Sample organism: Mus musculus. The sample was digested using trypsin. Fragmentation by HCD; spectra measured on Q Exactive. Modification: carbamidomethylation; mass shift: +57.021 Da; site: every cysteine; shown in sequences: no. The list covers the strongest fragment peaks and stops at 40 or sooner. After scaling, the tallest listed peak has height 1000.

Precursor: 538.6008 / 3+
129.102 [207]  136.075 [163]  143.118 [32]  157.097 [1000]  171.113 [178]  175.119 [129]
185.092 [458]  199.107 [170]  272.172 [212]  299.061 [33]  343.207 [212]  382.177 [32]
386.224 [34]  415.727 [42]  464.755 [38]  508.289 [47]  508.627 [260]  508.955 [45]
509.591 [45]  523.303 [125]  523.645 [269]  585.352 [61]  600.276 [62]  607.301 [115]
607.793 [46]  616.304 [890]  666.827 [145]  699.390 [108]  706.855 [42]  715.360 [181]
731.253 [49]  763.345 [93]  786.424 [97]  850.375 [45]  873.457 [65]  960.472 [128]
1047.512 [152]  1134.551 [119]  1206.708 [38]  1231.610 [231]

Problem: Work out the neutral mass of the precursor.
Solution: 1612.781 Da, obtained as 3 × (m/z − 1.00728).

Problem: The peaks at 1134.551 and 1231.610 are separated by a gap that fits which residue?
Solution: The interval measures 97.059 and matches proline (P), residue mass 97.053.

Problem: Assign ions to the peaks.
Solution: 175.119 is y1, 272.172 is y2, 343.207 is y3, 585.352 is y4, 699.390 is y5, 786.424 is y6, 873.457 is y7, 960.472 is y8, 1047.512 is y9, 1134.551 is y10, 1231.610 is y11, 616.304 is y11^2, 666.827 is y12^2, 715.360 is y13^2, 509.591 is y14^3, 185.092 is b2, 607.301 is y11-H2O^2, 607.793 is y11-NH3^2, 706.855 is y13-NH3^2, 157.097 is a2, 171.113 is internal PT-CO, 199.107 is internal PT

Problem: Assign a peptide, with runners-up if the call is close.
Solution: SPPTPSSSSSNK(gg)APR
Confidence: almost certain, 99%